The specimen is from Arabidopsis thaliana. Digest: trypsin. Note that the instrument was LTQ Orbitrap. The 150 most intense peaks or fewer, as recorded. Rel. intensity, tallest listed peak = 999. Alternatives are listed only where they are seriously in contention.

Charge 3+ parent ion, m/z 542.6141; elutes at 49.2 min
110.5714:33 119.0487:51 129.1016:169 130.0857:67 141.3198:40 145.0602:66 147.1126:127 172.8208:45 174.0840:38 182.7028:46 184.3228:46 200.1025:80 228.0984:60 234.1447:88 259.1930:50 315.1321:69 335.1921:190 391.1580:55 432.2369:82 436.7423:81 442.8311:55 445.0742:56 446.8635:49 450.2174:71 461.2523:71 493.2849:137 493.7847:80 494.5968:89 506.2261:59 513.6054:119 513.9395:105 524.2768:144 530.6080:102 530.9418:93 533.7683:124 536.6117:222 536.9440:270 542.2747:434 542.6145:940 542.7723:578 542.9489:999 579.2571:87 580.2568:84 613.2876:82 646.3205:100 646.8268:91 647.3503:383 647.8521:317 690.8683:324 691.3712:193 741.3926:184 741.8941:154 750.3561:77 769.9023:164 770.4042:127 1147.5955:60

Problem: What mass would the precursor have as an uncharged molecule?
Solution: 1624.820 Da, found by subtracting 1.00728 from the m/z and multiplying the difference by 3.

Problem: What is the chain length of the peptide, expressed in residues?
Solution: The peptide has 14 residues.

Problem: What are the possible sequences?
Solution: SGTSPKRWIYDTSK (99%)

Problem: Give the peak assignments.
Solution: 542.9489 -> parent 3+ M+1; 542.6145 -> parent 3+; 647.3503 -> y10 2+; 690.8683 -> y11 2+; 647.8521 -> y10 2+ M+1; 536.9440 -> parent-NH3 3+; 536.6117 -> parent-H2O 3+; 691.3712 -> y11 2+ M+1; 335.1921 -> y3; 741.3926 -> y12 2+; 129.1016 -> y1-H2O; 769.9023 -> y13 2+; 741.8941 -> y12 2+ M+1; 147.1126 -> y1; 770.4042 -> y13 2+ M+1; 513.6054 -> y13 3+; 513.9395 -> y13 3+ M+1; 646.3205 -> b11 2+; 646.8268 -> b11 2+ M+1; 494.5968 -> y12 3+; 234.1447 -> y2; 613.2876 -> y5; 450.2174 -> y4; 315.1321 -> b4-H2O; 130.0857 -> y1-NH3; 145.0602 -> b2; 228.0984 -> b3-H2O